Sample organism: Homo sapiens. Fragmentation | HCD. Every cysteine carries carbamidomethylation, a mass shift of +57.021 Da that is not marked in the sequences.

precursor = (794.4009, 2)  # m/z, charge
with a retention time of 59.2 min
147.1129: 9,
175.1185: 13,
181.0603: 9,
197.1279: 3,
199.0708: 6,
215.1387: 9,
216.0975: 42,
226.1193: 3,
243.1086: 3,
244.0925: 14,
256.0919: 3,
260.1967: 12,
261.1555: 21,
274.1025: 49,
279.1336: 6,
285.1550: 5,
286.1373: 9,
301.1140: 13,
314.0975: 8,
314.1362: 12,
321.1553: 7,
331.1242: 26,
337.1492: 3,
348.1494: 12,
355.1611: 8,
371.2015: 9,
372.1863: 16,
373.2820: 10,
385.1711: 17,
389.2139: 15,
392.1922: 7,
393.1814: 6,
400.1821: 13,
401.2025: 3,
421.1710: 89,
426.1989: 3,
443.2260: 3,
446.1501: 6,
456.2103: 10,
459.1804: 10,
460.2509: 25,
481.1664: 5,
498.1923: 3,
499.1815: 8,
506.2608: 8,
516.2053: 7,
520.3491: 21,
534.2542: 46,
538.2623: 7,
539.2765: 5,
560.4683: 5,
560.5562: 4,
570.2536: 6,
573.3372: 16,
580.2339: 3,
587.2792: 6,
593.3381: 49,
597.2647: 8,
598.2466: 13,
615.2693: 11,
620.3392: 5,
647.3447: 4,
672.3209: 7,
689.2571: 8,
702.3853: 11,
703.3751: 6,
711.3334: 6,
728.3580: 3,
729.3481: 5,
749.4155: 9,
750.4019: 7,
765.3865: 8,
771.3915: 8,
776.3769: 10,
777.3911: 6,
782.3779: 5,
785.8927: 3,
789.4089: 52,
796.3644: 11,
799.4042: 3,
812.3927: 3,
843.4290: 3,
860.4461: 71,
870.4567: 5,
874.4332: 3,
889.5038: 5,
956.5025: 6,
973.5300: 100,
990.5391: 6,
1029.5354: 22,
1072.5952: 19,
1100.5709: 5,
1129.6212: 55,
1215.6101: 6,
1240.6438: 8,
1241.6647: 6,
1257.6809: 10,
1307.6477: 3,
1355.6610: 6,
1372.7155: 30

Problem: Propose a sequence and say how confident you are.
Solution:
- SQDQGVLASELAQNK [99%]

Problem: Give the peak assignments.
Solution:
147.1129: y1
199.0708: b2-NH3
216.0975: b2
243.1086: internal QN
244.0925: internal QD
261.1555: y2
285.1550: internal QGV
301.1140: internal DQG
314.0975: b3-NH3
331.1242: b3
371.2015: y3-H2O
372.1863: y3-NH3
389.2139: y3
400.1821: internal DQGV
401.2025: internal LASE
443.2260: y4-NH3
459.1804: b4
460.2509: y4
498.1923: b5-H2O
499.1815: b5-NH3
516.2053: b5
573.3372: y5
587.2792: a6
597.2647: b6-H2O
598.2466: b6-NH3
615.2693: b6
620.3392: y12-H2O 2+
702.3853: y6
711.3334: b7-NH3
728.3580: b7
771.3915: y7-H2O
785.8927: precursor-NH3 2+
789.4089: y7
843.4290: y8-NH3
860.4461: y8
956.5025: y9-NH3
973.5300: y9
1072.5952: y10
1129.6212: y11
1240.6438: y12-NH3
1257.6809: y12
1372.7155: y13

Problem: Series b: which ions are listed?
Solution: b2, b3, b4, b5, b6 and b7.

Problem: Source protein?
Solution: Coiled-coil domain-containing protein 86 (CCDC86, Q9H6F5), residues 128 to 142.

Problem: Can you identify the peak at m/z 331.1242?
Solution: The ion b3 gives the peak at m/z 331.1242; it corresponds to the first 3 residues (SQD), charge 1+.

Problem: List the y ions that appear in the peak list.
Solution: y1, y2, y3, y4, y5, y6, y7, y8, y9, y10, y11, y12 and y13.